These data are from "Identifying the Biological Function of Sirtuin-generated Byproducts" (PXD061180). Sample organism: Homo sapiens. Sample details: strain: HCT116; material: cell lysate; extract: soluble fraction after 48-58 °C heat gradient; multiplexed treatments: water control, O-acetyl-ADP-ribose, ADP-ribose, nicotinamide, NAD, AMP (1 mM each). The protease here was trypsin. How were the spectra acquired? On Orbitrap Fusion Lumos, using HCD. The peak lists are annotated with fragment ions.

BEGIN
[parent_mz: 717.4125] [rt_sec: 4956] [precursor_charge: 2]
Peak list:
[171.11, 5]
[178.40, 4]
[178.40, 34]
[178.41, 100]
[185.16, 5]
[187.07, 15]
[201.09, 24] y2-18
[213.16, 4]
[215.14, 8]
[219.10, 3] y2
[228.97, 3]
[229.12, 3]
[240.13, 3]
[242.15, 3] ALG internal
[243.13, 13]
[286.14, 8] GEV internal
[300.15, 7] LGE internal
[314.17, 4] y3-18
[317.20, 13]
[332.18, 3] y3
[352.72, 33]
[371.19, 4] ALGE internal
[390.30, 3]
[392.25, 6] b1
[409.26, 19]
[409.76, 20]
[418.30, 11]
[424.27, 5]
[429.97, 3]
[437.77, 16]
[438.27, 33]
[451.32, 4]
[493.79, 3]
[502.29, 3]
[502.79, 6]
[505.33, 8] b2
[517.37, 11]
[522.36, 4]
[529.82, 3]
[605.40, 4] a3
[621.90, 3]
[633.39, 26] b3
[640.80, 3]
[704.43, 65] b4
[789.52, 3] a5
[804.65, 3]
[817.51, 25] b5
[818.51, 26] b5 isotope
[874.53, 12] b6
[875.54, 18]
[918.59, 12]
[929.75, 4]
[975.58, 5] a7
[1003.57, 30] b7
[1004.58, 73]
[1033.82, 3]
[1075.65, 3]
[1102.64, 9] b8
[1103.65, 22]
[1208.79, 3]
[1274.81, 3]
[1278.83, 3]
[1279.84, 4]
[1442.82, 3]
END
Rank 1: [TMTpro]-SLQALGEVIEA (99%)
Modified residues: a TMTpro tag on the N-terminus
Error: +0.5 ppm
Bond coverage: 9 of 10
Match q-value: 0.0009
Source protein: Phenylalanine--tRNA ligase alpha subunit (FARSA, Q9Y285)
Taxon: Homo sapiens
Observed mass: 1432.810 Da